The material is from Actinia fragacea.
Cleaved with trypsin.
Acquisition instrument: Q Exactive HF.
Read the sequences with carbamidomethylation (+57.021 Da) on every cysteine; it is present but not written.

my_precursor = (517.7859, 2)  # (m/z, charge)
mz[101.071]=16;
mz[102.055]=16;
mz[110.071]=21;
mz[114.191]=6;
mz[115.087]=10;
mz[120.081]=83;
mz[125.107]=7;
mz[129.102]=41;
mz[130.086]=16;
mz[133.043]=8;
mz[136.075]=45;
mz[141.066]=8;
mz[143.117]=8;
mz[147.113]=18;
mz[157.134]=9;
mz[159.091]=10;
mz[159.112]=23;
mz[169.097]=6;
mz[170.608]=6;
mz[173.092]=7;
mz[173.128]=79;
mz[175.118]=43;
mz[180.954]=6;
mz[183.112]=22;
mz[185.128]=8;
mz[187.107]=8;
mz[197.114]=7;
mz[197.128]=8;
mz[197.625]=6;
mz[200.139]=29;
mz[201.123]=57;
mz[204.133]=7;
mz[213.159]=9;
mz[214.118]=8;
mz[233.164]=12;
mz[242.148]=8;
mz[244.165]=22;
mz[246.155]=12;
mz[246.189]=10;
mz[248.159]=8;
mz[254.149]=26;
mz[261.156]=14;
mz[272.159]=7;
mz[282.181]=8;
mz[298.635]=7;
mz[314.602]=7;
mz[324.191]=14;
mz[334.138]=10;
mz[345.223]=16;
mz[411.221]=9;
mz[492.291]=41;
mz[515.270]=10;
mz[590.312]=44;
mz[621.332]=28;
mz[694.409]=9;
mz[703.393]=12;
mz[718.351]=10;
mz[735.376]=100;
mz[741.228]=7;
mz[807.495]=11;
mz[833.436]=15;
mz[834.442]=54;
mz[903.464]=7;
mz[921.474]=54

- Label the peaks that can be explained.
  102.055 (imm E), 120.081 (imm F), 159.112 (internal-SV-CO), 169.097 (internal-SV-H2O), 173.128 (a2), 175.118 (y1), 183.112 (b2-H2O), 187.107 (internal-SV), 201.123 (b2), 214.118 (internal-VN), 246.155 (y2), 282.181 (b3-H2O), 345.223 (y3), 492.291 (y4), 621.332 (y5), 718.351 (y6-NH3), 735.376 (y6), 834.442 (y7), 903.464 (y8-H2O), 921.474 (y8)

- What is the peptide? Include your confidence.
  #1 LSVNEFVAR 0.99

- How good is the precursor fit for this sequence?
  Referenced to the computed m/z of 517.7851, the error is +1.5 ppm.

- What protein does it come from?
  Uncharacterized protein LOC116291411 (LOC116291411, A0A6P8HFA3, Actinia tenebrosa), residues 474 to 482.

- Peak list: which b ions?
  b2.